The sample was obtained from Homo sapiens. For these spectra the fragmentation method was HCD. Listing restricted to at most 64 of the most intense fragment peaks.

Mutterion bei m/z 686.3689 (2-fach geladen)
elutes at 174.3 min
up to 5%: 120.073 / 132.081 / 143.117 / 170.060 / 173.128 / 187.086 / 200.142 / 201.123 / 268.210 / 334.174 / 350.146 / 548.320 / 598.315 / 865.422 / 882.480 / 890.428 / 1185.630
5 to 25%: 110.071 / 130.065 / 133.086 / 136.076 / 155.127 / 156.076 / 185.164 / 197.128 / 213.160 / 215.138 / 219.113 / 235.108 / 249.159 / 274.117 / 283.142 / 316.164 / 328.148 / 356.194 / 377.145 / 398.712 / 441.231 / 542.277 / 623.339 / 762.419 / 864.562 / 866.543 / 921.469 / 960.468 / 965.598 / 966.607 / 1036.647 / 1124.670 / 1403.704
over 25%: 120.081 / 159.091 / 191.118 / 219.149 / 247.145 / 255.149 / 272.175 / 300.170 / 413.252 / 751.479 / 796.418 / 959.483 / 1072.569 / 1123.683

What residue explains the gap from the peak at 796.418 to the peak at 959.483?
A gap of 163.065 fits tyrosine (Y), residue mass 163.063.

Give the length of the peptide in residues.
The peptide has 11 residues.

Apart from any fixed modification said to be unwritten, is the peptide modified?
The answer is no.

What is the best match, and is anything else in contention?
1) WLLYPTEITVH: firm

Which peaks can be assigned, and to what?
{"156.076": "y1+", "255.149": "y2+", "356.194": "y3+", "598.315": "y5+", "796.418": "y7+", "398.712": "y7++", "959.483": "y8+", "1072.569": "y9+", "1185.630": "y10+", "300.170": "b2+", "413.252": "b3+", "272.175": "a2+", "173.128": "int. TV-CO", "197.128": "int. IT-H2O", "201.123": "int. TV", "215.138": "int. IT", "328.148": "int. PTE", "441.231": "int. PTEI", "542.277": "int. PTEIT", "110.071": "Imm-H", "136.076": "Imm-Y", "159.091": "Imm-W"}

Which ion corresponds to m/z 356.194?
Identity of m/z 356.194: y3+ - the last 3 residues (TVH), charge 1+.

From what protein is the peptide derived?
Integrin alpha-3 (ITGA3, P26006), residues 829 to 839.